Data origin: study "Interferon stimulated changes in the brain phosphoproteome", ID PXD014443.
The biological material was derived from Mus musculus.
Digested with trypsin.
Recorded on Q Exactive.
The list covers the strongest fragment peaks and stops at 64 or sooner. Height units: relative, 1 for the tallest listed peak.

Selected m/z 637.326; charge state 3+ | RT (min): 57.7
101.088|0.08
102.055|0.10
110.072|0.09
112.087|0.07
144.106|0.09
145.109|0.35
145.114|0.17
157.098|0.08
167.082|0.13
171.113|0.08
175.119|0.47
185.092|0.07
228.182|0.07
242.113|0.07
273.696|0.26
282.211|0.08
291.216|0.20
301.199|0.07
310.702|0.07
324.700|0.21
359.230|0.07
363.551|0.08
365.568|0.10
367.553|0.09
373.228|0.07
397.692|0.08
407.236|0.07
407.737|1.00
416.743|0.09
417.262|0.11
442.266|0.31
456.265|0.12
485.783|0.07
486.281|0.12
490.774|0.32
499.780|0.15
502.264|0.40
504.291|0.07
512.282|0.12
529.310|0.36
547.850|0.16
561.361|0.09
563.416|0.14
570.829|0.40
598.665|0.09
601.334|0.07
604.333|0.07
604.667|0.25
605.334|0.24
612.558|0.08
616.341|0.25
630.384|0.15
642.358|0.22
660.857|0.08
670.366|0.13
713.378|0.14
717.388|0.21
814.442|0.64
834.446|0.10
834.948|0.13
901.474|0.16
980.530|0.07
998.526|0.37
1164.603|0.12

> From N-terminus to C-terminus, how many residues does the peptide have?
Peptide length = 16 residues.

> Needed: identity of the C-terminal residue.
Residue: arginine (R).

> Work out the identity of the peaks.
175.119  y1
529.310  y5
616.341  y6
717.388  y7
814.442  y8
901.474  y9
998.526  y10
561.361  b3
324.700  b4^2
373.228  b5^2
512.282  y5-17
1164.603  y12-98
630.384  b4-18
407.737  b6-98^2
456.265  b7-98^2
499.780  b8-98^2
604.667  prec-98^3
157.098  internal-SP-28
167.082  internal-SP-18
185.092  internal-SP
242.113  internal-SPG
112.087  imm R-17
145.109  intact tag

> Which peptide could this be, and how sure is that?
(itraq4)-SGK(itraq4)SPS(ph)PSPTSPGSLR (high)

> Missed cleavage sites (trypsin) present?
1 missed, following K3.

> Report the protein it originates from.
Serine/threonine-protein kinase DCLK1 (Dclk1, Q9JLM8), residues 327 to 342.

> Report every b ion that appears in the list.
b3, b4 and b5.